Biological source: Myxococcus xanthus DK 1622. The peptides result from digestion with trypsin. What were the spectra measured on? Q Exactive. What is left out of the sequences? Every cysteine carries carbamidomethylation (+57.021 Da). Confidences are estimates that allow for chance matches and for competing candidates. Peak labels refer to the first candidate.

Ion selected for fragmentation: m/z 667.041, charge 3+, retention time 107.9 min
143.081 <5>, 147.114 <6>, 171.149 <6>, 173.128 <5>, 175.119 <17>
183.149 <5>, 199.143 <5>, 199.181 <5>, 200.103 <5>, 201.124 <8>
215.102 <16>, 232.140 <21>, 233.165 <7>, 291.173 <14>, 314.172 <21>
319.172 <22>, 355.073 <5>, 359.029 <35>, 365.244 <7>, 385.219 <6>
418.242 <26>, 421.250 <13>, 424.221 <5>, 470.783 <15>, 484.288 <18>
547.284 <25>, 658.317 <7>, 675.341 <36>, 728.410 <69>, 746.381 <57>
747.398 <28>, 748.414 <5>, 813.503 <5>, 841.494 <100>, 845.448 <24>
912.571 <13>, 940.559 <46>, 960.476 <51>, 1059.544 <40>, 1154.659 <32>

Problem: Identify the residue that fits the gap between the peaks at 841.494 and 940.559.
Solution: Gap: 99.065 | Match: valine (V) | Residue mass: 99.068

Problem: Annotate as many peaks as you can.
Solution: [(175.119, "y1 +R"), (232.140, "y2 +G"), (319.172, "y3 +S"), (418.242, "y4 +V"), (547.284, "y5 +E"), (675.341, "y6 +Q"), (746.381, "y7 +A"), (845.448, "y8 +V"), (960.476, "y9 +D"), (1059.544, "y10 +V"), (385.219, "b3 +RLD"), (484.288, "b4 +V"), (291.173, "b5^2 +P"), (728.410, "b6 +F"), (841.494, "b7 +L"), (421.250, "b7^2"), (940.559, "b8 +V"), (470.783, "b8^2"), (1154.659, "b10 +VD"), (658.317, "y6-NH3"), (813.503, "a7"), (912.571, "a8"), (171.149, "int VV-CO"), (199.143, "int VV"), (200.103, "int AQ"), (215.102, "int DV"), (314.172, "int VVD")]

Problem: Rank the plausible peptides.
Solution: RLDVPFLVVDVAQEVSGR
Probability correct: 99%

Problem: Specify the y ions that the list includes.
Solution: y1, y2, y3, y4, y5, y6, y7, y8, y9 and y10.

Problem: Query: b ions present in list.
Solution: b3, b4, b5, b6, b7, b8 and b10.

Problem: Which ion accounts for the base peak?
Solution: Identity of m/z 841.494: b7 - the first 7 residues (RLDVPFL), charge 1+.